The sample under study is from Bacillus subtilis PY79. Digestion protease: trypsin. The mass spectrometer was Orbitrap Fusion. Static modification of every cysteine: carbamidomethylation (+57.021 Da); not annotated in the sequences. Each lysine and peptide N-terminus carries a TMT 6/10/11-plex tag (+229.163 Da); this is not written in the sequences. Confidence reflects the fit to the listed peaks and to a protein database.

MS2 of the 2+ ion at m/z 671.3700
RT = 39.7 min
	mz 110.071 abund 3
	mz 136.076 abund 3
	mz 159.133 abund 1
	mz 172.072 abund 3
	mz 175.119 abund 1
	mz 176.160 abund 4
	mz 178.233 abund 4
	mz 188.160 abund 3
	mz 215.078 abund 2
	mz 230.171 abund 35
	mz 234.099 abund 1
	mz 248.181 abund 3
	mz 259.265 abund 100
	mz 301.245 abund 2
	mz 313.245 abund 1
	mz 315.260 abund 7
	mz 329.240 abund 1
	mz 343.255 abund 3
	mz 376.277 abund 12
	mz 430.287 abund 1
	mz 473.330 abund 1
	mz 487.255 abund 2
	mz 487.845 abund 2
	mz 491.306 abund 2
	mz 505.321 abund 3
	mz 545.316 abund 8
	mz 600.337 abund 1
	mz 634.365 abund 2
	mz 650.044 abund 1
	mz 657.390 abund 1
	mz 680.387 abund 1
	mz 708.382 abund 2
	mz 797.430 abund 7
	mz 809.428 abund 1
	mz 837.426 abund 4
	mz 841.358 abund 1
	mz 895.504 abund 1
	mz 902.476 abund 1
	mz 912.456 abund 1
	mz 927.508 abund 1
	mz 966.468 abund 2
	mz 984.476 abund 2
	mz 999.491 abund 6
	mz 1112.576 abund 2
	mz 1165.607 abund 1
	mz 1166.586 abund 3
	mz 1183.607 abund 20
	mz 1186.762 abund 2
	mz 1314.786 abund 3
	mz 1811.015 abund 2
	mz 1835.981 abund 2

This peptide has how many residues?
Length: 7 residues.

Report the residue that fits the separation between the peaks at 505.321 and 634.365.
The match is glutamate (E): gap 129.044, residue mass 129.043.

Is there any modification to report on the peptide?
No.

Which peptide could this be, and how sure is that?
ISDYEEK (0.99)

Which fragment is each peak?
376.277,y1
505.321,y2
634.365,y3
797.430,y4
912.456,y5
999.491,y6
343.255,b1
430.287,b2
545.316,b3
708.382,b4
837.426,b5
966.468,b6
315.260,a1
680.387,a4
809.428,a5
136.076,immonium Y
230.171,whole tag

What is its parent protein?
Putative sugar phosphate isomerase YwlF (ywlF, P39156), residues 141 to 147.

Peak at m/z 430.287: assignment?
The peak at m/z 430.287 is the ion b2, which here means the first 2 residues (IS), charge 1+.

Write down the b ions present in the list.
b1, b2, b3, b4, b5 and b6.

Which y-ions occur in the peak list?
y1, y2, y3, y4, y5 and y6.